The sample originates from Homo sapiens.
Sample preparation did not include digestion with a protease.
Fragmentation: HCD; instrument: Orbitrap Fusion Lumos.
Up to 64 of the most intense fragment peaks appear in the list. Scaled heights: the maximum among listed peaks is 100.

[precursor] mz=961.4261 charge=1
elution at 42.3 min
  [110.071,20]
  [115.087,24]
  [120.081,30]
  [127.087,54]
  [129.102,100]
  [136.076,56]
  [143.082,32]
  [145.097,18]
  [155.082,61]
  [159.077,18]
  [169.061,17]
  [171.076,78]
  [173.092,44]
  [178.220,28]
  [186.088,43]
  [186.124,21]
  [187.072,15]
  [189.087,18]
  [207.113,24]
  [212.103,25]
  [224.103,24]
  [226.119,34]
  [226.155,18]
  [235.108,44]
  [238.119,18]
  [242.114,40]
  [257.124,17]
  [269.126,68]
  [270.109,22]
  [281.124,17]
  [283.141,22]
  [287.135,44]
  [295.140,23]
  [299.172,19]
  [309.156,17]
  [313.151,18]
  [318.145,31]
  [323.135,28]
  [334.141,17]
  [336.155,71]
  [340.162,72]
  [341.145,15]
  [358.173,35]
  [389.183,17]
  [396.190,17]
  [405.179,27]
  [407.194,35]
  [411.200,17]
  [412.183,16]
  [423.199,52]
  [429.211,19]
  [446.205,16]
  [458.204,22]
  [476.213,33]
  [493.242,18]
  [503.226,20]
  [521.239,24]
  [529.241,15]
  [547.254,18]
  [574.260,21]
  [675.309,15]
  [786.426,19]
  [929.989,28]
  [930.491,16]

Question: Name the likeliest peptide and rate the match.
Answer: GQTAYATSY (prob. 0.99)

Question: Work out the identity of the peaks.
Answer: 186.088: b2; 287.135: b3; 358.173: b4; 521.239: b5; 340.162: b4-18; 341.145: b4-17; 503.226: b5-18; 574.260: b6-18; 493.242: a5; 136.076: Imm-Y

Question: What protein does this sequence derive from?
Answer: RNA-binding protein EWS (EWSR1, Q01844), residues 62 to 70.